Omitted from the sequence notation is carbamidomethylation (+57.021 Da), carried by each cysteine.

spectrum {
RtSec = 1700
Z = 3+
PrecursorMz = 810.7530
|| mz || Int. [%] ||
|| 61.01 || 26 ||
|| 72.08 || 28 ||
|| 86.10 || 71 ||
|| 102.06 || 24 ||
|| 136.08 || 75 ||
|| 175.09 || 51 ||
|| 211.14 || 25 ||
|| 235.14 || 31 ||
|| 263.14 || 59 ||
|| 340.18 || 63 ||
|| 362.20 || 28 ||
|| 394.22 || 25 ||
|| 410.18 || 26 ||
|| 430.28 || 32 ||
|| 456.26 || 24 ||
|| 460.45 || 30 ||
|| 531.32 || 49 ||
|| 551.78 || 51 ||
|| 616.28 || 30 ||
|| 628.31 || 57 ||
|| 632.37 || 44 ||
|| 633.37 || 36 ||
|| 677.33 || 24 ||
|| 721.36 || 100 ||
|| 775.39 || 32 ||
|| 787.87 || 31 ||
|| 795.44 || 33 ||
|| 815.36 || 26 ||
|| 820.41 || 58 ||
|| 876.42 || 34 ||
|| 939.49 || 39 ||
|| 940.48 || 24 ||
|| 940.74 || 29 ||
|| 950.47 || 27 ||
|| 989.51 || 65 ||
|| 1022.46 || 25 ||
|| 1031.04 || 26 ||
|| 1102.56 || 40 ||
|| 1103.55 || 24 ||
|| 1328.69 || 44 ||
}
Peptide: YVVPSCLGLPLEYGSYTTALAR
Probability correct: 0.90
Mods: only the fixed ones | Chemical formula: C111H172N26O33S | Bond coverage: 10 of 21 | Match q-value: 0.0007 | Order not shown by the fragments: Y1-V2, P4-G8, P10-E12, G14-S15, A19-R22
Marked peaks: y4 430.28, y5 531.32, y6 632.37, y7 795.44, y9 939.49, y10 1102.56, y10^2+ 551.78, y13^2+ 721.36, b2 263.14, b3 362.20, b8 876.42, b9 989.51, b12 1328.69, a2 235.14, internal LP 211.14, internal PLE 340.18, internal PSCLGL 628.31, imm. V 72.08, imm. L/I 86.10, imm. Y 136.08

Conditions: Proteolysis was carried out with trypsin. Fragmentation mode: CID.